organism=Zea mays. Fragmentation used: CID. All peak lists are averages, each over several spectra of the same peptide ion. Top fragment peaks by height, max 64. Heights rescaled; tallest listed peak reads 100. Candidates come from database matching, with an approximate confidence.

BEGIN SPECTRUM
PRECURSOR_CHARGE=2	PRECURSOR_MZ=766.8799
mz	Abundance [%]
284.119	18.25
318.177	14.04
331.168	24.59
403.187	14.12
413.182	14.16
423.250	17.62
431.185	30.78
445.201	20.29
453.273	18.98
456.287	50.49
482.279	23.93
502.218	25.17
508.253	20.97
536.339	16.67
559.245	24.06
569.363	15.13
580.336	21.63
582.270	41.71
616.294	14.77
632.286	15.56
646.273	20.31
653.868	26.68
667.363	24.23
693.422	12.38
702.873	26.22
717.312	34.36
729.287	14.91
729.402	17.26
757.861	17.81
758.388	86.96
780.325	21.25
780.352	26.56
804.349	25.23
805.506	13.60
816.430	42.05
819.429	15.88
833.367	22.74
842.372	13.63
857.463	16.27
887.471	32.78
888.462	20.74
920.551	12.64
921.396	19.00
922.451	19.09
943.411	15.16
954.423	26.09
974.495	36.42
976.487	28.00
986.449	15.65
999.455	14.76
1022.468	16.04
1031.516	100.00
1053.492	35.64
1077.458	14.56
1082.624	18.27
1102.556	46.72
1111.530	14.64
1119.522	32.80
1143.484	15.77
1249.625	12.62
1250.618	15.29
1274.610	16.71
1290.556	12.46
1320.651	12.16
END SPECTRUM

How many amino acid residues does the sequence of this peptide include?
15 residues.

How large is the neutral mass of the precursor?
1531.745 Da, calculated as (m/z − 1.00728) × 2.

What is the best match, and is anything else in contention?
PDAFAGSASC(cam)LPLAR (confidence 0.99)

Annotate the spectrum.
1031.52 = y10, 456.29 = y4, 1102.56 = y11, 816.43 = y7, 974.50 = y9, 717.31 = b8, 887.47 = y8, 431.19 = b4, 804.35 = b9, 502.22 = b5, 559.25 = b6, 888.46 = y8 isotope, 646.27 = b7, 284.12 = b3, 757.86 = precursor-H2O++, 729.40 = y6, 1250.62 = y12 isotope, 569.36 = y5, 616.29 = y12-H2O++, 1077.46 = b11, 413.18 = b4-H2O, 403.19 = a4, 1249.63 = y12, 1320.65 = y13

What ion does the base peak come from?
The peak at m/z 1031.516 is y10: the last 10 residues (GSASCLPLAR), charge 1+.

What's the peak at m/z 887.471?
At m/z 887.471 the ion is y8, which denotes the last 8 residues (ASCLPLAR), charge 1+.

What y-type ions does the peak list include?
y4, y5, y6, y7, y8, y9, y10, y11, y12 and y13.